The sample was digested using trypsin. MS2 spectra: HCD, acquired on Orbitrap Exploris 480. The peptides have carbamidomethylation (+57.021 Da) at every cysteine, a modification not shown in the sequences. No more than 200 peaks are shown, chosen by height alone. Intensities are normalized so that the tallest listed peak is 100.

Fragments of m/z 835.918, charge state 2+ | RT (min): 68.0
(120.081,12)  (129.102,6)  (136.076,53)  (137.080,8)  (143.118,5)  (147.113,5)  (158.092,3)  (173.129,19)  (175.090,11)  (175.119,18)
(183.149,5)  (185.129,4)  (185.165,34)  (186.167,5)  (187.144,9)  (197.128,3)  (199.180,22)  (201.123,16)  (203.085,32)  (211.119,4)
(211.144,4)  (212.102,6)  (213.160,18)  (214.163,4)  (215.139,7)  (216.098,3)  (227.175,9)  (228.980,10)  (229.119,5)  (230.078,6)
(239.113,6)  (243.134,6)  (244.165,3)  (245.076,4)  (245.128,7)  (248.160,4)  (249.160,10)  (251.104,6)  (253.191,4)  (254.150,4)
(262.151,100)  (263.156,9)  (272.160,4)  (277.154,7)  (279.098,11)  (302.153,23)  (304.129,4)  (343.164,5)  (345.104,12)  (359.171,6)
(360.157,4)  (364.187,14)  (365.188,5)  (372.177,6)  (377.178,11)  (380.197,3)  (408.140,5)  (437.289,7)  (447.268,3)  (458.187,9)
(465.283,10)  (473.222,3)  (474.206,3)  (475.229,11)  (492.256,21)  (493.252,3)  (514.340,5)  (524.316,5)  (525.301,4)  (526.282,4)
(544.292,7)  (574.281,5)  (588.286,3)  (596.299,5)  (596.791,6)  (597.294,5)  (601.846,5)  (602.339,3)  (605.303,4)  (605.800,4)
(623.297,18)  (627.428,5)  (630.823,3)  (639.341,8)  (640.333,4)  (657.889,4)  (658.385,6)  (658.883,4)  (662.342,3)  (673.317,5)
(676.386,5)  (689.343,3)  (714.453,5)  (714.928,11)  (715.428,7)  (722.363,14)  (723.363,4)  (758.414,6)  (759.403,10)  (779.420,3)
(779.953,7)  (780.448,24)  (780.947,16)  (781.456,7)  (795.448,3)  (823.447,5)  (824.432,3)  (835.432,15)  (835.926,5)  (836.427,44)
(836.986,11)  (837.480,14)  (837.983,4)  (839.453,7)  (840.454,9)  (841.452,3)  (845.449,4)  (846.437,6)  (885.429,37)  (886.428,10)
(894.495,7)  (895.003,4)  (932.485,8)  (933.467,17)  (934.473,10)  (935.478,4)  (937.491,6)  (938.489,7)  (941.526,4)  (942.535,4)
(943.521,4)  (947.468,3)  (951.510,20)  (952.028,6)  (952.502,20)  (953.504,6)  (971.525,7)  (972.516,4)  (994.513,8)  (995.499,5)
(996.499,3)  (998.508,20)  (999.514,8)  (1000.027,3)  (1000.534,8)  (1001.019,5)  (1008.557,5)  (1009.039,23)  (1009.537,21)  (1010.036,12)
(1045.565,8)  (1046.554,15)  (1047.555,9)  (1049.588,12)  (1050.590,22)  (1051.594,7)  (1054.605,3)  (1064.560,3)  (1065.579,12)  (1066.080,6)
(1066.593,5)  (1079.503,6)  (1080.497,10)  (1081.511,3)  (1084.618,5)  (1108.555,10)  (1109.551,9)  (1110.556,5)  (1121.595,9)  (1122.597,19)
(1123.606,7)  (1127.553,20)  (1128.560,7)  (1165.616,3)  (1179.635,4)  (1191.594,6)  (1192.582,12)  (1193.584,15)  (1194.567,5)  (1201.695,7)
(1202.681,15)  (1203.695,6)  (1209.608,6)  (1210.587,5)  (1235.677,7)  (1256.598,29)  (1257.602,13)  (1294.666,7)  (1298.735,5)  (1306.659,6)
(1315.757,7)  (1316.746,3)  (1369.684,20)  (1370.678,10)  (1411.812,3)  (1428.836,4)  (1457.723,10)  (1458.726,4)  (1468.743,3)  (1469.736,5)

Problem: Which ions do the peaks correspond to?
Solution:
| m/z | ion |
|---|---|
| 175.119 | y1 +R |
| 492.256 | y4 +PGY |
| 623.297 | y5 +M |
| 722.363 | y6 +V |
| 885.429 | y7 +Y |
| 998.508 | y8 +I |
| 1127.553 | y9 +E |
| 1256.598 | y10 +E |
| 1369.684 | y11 +I |
| 1468.743 | y12 +V |
| 203.085 | b2 +MA |
| 302.153 | b3 +V |
| 673.317 | b6 +IEE |
| 158.092 | y1-NH3 |
| 475.229 | y4-NH3 |
| 175.090 | a2 |
| 372.177 | internal IEE |
| 136.076 | imm Y |
| 137.080 | imm Y isotope |
| 723.363 | y6 isotope |
| 886.428 | y7 isotope |
| 999.514 | y8 isotope |
| 1128.560 | y9 isotope |
| 1257.602 | y10 isotope |
| 1370.678 | y11 isotope |
| 1469.736 | y12 isotope |

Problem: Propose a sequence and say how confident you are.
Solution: MAVIEEIYVMPGYR
Assignment confidence: very strong, 99%
Next best: none found

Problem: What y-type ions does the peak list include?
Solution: y1, y4, y5, y6, y7, y8, y9, y10, y11 and y12.